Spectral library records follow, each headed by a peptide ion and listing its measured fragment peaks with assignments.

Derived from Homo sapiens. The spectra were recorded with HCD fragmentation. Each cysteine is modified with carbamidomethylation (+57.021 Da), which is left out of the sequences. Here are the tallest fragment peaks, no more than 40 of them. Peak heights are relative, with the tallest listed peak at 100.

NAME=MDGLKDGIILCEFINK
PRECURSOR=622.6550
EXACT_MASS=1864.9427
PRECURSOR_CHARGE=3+
      m/z (Th)  Intensity [%]     Annotation
       810.378          100.0             y6
       829.491           94.9
       830.402           86.3             b8
       828.388           77.0
       923.464           69.1             y7
       742.456           61.5
       515.330           60.4
       261.155           58.0             y2
       129.102           56.6         y1-H2O
       943.491           52.4             b9
       437.149           49.6   internal CEF
       941.470           46.3
       650.349           38.5             y5
       715.302           35.6
       521.309           34.9             y4
       290.081           32.7
       928.558           30.1
       685.435           29.7
       414.236           28.2  internal DGLK
       550.232           25.7  internal LCEF
       527.319           24.5
       374.239           22.5             y3
       175.119           21.7
       143.118           20.6
       802.415           19.9             a8
       226.118           19.8
       244.129           19.4         y2-NH3
       304.096           18.2             b3
       717.318           17.5             b7
       133.043           17.4     imm C(cam)
       147.113           17.3             y1
       199.180           17.1
       286.139           16.6   internal DGL
       389.185           15.6
       403.163           15.3   internal LCE
       401.710           14.4
       800.404           13.9
       274.121           13.7
       247.076           13.1             b2
      1036.547           12.7             y8
Confidence: near certain, 99%

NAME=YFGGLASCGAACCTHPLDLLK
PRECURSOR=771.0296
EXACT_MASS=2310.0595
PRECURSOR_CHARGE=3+
      m/z (Th)  Intensity [%]     Annotation
       283.143          100.0             a2
       698.444           59.6             y6
       851.890           53.5          y15++
       887.412           49.1          y16++
       217.136           45.7
       991.963           39.0      y19-H2O++
       791.375           36.6
       848.391           35.7
       790.872           33.9
      1256.618           33.8            y10
       816.417           33.4
      1000.974           32.6          y19++
       171.113           32.4    internal GL
       242.149           31.0   internal GLA
       299.172           30.7  internal GGLA
       311.138           29.2             b2
       228.134           27.5   internal GGL
       808.374           27.0          y14++
      1240.625           26.0
       998.538           25.7
      1051.556           25.5
       260.197           25.1             y2
       762.364           24.7
      1096.571           24.7             y9
       373.281           24.6             y3
       661.984           23.8
      1327.643           22.9            y11
       711.003           22.4
       928.583           22.0
       883.901           21.6
      1158.081           21.1
      1025.455           20.5
      1456.733           19.3
      1062.621           14.7
      1122.543           14.4
       695.362           14.4
       969.465           14.2
       185.165           12.8
       807.899           12.8
       923.474           12.7
Confidence: near certain, 99%

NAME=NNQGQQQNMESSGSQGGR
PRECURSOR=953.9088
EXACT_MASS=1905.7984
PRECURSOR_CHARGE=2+
      m/z (Th)  Intensity [%]     Annotation
       735.336          100.0             y8
      1109.466           91.9            y11
      1550.663           79.5            y15
       864.381           74.1             y9
      1365.585           66.7            y13
      1237.513           60.7            y12
       289.162           60.4             y3
       995.418           50.4            y10
       561.274           47.7             y6
       648.305           45.8             y7
       340.125           40.7         b3-NH3
       138.055           40.6
       229.092           37.6             b2
       207.256           34.4
      1220.506           32.8        y12-NH3
       357.153           32.2             b3
      1348.550           30.2        y13-NH3
       204.087           28.1
       414.176           27.7             b4
       168.066           24.6
       417.220           23.9             y4
      1533.632           21.8        y15-NH3
       508.179           19.0
       366.140           18.2
       246.119           17.7
       207.280           17.5
       323.099           17.4
      1092.434           16.0        y11-NH3
      1221.484           15.6
       525.203           15.6         b5-NH3
       175.119           15.6             y1
       397.148           14.6         b4-NH3
       212.066           14.2         b2-NH3
      1493.617           14.1
       670.288           14.0             b6
       257.125           13.7    internal QQ
       232.141           13.5             y2
      1347.558           13.5        y13-H2O
       314.145           13.1   internal QGQ
       798.342            8.3             b7
Confidence: near certain, 99%